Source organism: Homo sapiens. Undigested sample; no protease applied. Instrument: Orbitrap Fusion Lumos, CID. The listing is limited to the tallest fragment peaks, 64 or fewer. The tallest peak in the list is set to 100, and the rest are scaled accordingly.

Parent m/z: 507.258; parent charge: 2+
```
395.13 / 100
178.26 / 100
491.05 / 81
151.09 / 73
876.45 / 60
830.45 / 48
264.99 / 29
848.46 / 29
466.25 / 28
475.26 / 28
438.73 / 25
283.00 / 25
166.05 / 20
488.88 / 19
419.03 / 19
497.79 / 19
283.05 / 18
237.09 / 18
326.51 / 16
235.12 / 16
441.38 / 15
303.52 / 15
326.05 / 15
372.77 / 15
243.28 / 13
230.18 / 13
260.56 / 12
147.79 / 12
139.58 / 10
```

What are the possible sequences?
HPKIETAAM(ox), secure

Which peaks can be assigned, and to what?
{"y1": 166.05, "b2": 235.12, "y2": 237.09, "y8^2": 438.73, "parent-CH4SO^2": 475.26, "b8-H2O": 830.45, "b8": 848.46, "y8": 876.45}

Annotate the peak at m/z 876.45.
m/z 876.45, ion y8, the last 8 residues (PKIETAAM), charge 1+.

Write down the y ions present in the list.
y1, y2 and y8.

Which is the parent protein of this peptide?
Prolow-density lipoprotein receptor-related protein 1 (LRP1, Q07954), residues 4023 to 4031.